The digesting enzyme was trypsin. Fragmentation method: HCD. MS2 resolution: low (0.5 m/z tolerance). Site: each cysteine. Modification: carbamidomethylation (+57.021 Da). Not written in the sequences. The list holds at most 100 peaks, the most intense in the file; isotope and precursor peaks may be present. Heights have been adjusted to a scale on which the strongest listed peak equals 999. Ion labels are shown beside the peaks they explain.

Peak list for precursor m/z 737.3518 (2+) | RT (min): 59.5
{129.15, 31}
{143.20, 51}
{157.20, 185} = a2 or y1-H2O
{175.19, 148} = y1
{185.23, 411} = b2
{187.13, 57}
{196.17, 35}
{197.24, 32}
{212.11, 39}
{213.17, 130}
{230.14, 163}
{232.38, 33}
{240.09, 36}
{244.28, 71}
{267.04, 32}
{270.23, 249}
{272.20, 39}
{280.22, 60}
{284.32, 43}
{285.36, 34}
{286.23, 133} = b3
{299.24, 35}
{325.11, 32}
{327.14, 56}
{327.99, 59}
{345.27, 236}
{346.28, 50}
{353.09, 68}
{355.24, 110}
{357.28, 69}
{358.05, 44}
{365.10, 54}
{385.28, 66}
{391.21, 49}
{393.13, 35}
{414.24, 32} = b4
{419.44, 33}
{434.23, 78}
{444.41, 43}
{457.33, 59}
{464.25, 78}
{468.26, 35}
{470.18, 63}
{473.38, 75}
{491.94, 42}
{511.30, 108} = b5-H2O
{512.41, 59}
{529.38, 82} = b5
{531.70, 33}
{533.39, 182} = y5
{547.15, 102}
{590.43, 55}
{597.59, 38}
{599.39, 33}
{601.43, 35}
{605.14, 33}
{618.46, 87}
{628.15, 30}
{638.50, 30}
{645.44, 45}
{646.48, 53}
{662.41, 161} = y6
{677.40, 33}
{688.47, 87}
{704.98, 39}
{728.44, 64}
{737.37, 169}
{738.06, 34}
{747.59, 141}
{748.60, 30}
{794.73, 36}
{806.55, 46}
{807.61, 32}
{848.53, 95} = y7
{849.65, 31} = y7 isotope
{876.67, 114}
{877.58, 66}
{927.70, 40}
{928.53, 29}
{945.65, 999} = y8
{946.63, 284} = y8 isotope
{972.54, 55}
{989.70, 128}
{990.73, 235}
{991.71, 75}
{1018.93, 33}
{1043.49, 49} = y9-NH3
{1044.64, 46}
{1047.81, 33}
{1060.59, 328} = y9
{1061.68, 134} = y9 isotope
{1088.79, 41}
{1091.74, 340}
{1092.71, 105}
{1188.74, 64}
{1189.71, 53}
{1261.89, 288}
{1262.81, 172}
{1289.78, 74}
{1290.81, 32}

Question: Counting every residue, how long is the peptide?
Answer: It contains 13 residues.

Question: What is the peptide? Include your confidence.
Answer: ALTQDPWEGATER (prob. 0.99)

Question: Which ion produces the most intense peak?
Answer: Identity of m/z 945.65: y8 - the last 8 residues (PWEGATER), charge 1+.

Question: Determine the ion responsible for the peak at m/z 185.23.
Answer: The signal at m/z 185.23 corresponds to b2, namely the first 2 residues (AL), charge 1+.

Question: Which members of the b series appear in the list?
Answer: b2, b3, b4 and b5.